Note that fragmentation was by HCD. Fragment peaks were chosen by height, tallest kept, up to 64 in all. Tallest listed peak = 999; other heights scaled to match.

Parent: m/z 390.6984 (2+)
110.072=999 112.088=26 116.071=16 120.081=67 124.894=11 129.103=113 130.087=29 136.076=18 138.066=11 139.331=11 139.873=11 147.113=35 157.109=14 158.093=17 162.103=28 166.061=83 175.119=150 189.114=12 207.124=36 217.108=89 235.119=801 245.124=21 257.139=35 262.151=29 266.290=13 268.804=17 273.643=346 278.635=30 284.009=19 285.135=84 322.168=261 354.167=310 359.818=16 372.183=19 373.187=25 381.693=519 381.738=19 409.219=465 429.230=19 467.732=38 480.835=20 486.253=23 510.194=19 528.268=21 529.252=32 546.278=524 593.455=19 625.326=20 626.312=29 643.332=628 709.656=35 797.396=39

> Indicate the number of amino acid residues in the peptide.
6 residues long.

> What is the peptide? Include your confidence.
HPHFSR - 99%

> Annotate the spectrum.
imm(H) at 110.07; imm(R-17) at 112.09; imm(F) at 120.08; y1-18 at 157.11; y1-17 at 158.09; y1 at 175.12; a2 at 207.12; b2-18 at 217.11; b2 at 235.12; y2-17 at 245.12; internal HF-28 at 257.14; y2 at 262.15; y4^2 at 273.64; internal HF at 285.14; y5^2 at 322.17; b3-18 at 354.17; p-18^2 at 381.69; y3 at 409.22; y4-18 at 528.27; y4-17 at 529.25; y4 at 546.28; y5-18 at 625.33; y5 at 643.33

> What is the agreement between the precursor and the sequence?
By calculation the m/z is 390.6986, which means an error of -0.6 ppm.